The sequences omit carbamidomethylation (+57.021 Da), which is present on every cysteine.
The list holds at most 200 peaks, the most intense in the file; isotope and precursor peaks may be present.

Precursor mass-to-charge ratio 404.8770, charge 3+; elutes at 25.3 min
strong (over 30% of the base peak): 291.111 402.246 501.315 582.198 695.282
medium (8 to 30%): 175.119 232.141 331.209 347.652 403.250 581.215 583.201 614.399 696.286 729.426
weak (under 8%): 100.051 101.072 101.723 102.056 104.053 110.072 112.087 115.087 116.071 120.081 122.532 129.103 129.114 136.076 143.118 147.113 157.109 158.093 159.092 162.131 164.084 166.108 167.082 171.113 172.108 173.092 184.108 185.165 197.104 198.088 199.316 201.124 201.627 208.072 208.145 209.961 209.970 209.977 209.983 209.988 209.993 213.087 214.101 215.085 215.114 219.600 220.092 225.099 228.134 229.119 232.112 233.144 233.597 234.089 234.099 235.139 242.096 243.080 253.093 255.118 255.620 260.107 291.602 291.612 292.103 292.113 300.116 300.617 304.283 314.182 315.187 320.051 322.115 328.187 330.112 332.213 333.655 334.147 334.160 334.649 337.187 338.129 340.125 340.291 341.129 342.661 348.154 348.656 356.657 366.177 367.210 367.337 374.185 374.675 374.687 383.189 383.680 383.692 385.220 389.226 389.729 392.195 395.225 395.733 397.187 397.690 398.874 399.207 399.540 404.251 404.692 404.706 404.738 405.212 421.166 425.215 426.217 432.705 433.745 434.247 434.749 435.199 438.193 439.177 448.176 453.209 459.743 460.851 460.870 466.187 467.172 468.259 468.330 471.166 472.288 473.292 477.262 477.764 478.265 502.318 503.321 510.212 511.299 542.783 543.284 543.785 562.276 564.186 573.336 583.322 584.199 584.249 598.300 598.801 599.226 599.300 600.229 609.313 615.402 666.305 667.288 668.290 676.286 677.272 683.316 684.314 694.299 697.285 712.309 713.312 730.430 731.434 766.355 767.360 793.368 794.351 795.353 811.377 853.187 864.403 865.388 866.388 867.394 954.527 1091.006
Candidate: QMSHDLVAVGR - 0.99
Explained intensity: 82%
Backbone bonds with an ion: 10 of 10
Organism: Homo sapiens
Neutral mass: 1211.609 Da
Peak assignments: 402.246 [y4]; 582.198 [b5-NH3]; 291.111 [b5-H2O++]; 695.282 [b6-NH3]; 501.315 [y5]; 331.209 [y3]; 581.215 [b5-H2O]; 232.141 [y2]; 403.250 [y4 isotope]; 347.652 [b6-H2O++]; 175.119 [y1]; 729.426 [y7]; 614.399 [y6]; 583.201 [b5-NH3 isotope]; 696.286 [b6-NH3 isotope]; 143.118 [internal-VA-CO]; 215.114 [y2-NH3]; 794.351 [b7-NH3]; 291.612 [b5-H2O++ isotope]; 694.299 [b6-H2O]; 502.318 [y5 isotope]; 712.309 [b6]; 171.113 [internal-VA]; 477.262 [y9++]; 158.093 [y1-NH3]; 233.597 [b4-H2O++]; 433.745 [y8++]; 398.874 [prec-H2O+++]; 599.226 [b5]; 110.072 [H immonium]; 300.116 [b5++]; 291.602 [b5-NH3++]; 340.125 [internal-SHD]; 225.099 [internal-SH]; 348.154 [b6-H2O++ isotope]; 467.172 [b4-NH3]; 101.072 [a1]; 730.430 [y7 isotope]; 397.187 [b7-H2O++]; 466.187 [b4-H2O]; 332.213 [y3 isotope]; 201.124 [internal-DL-CO]; 356.657 [b6++]; 385.220 [y4-NH3]; 615.402 [y6 isotope]; 314.182 [y3-NH3]; 166.108 [y3++]; 697.285 [b6-NH3 2nd isotope]; 112.087 [R-NH3 immonium]; 795.353 [b7-NH3 isotope]; 543.284 [y10++ isotope]; 713.312 [b6 isotope]; 865.388 [b8-NH3]; 253.093 [internal-HD]; 542.783 [y10++]; 229.119 [internal-DL]; 477.764 [y9++ isotope]; 399.207 [prec-H2O+++ isotope]; 232.112 [a2]; 584.199 [b5-NH3 2nd isotope]; 404.251 [y4 2nd isotope]; 811.377 [b7]; 432.705 [b8-H2O++]; 197.104 [internal-SH-CO]; 233.144 [y2 isotope]; 434.247 [y8++ isotope]; 300.617 [b5++ isotope]; 471.166 [internal-MSHD]; 292.103 [b5-NH3++ isotope]; 453.209 [internal-SHDL]; 243.080 [b2-NH3]; 503.321 [y5 2nd isotope]; 234.099 [b4-H2O++ isotope]; 600.229 [b5 isotope]; 684.314 [a6]; 157.109 [y1-H2O]; 478.265 [y9++ 2nd isotope]; 543.785 [y10++ 2nd isotope]; 260.107 [b2]; 864.403 [b8-H2O]; 322.115 [internal-SHD-H2O]; 348.656 [b6-H2O++ 2nd isotope]; 866.388 [b8-NH3 isotope]; 228.134 [internal-AVG]; 731.434 [y7 2nd isotope]; 366.177 [internal-HDL]; 242.096 [b2-H2O]; 397.690 [b7-H2O++ isotope]; 328.187 [internal-DLV]; 330.112 [b3-NH3]; 793.368 [b7-H2O]; 104.053 [M immonium]; 315.187 [y3-NH3 isotope]; 468.259 [y9-H2O++]; 234.089 [b4-NH3++]; 399.540 [prec-H2O+++ 2nd isotope]; 867.394 [b8-NH3 2nd isotope]; 129.114 [R immonium]; 434.749 [y8++ 2nd isotope]; 341.129 [internal-SHD isotope]; 292.113 [b5-H2O++ 2nd isotope]

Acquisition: Sample organism: Homo sapiens. Sample details: strain: U2OS; material: cells; method: Q Exactive HF; fraction: F3. enzyme=trypsin. Method used for fragmentation: HCD.